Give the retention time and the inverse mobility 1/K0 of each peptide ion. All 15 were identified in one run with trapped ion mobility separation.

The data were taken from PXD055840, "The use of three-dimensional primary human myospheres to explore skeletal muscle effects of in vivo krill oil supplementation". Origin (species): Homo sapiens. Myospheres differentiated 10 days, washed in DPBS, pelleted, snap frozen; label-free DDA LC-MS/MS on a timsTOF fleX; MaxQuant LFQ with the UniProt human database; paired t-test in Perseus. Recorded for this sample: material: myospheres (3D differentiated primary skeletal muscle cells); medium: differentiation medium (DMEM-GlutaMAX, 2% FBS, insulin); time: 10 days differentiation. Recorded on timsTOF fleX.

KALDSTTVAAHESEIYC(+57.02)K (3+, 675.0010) RT 16.2 min; 1/K0 = 0.859
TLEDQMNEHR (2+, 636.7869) RT 10.8 min; 1/K0 = 0.893
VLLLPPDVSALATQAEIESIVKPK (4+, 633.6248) RT 41.9 min; 1/K0 = 0.917
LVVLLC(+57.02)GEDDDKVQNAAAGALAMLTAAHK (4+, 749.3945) RT 40.0 min; 1/K0 = 0.984
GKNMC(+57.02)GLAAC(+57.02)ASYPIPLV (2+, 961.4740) RT 35.7 min; 1/K0 = 1.127
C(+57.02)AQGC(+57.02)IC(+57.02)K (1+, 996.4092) RT 6.1 min; 1/K0 = 1.273
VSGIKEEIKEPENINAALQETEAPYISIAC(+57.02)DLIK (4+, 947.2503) RT 39.9 min; 1/K0 = 0.877
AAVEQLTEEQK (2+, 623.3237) RT 13.6 min; 1/K0 = 0.884
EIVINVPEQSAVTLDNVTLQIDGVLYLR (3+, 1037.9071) RT 42.1 min; 1/K0 = 1.169
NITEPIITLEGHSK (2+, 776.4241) RT 25.8 min; 1/K0 = 1.067
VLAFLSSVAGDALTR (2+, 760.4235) RT 38.1 min; 1/K0 = 1.011
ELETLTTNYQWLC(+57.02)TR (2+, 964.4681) RT 34.1 min; 1/K0 = 1.138
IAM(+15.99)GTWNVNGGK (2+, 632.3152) RT 21.5 min; 1/K0 = 0.907
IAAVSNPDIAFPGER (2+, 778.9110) RT 28.0 min; 1/K0 = 0.961
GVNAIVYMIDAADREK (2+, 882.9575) RT 36.1 min; 1/K0 = 1.146